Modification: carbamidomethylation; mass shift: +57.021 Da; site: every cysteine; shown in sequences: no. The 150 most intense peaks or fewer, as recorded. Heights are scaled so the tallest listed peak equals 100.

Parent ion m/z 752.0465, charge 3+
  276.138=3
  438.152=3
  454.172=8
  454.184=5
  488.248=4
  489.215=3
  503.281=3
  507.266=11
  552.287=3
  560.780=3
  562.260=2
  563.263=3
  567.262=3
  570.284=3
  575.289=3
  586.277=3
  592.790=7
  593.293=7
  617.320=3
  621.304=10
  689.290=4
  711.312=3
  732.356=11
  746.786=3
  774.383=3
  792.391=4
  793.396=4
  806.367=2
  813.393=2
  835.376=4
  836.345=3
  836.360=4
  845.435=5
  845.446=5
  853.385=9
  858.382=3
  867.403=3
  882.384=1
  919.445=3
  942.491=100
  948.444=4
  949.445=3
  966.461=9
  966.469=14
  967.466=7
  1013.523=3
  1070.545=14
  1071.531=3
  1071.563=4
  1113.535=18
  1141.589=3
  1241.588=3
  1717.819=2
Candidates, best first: {"VSNNFGSFLFAGAPLDNDQIK": "secure, 99%"}
Mods: none; Molecular formula: C102H152N26O32; Calculated monoisotopic mass: 2253.1066 Da; Mass error: +4.9 ppm; Share of listed intensity explained: 63%; Backbone bonds with an ion: 11 of 20; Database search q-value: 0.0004; Cleavage: one end was not made by the enzyme
Fragment assignments: 503.281 y4; 507.266 y9^2; 562.260 b5; 617.320 y5; 689.290 b7-17; 732.356 y6; 835.376 b8-18; 836.360 b8-17; 845.435 y7; 853.385 b8; 942.491 y8; 948.444 b9-18; 949.445 b9-18 13C; 966.469 b9; 967.466 b9 13C; 1013.523 y9; 1070.545 y10; 1113.535 b10; 1141.589 y11; 1241.588 b12

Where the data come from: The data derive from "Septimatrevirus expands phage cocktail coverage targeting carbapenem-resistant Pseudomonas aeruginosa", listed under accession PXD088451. The protease here was trypsin. Spectrometer: timsTOF HT.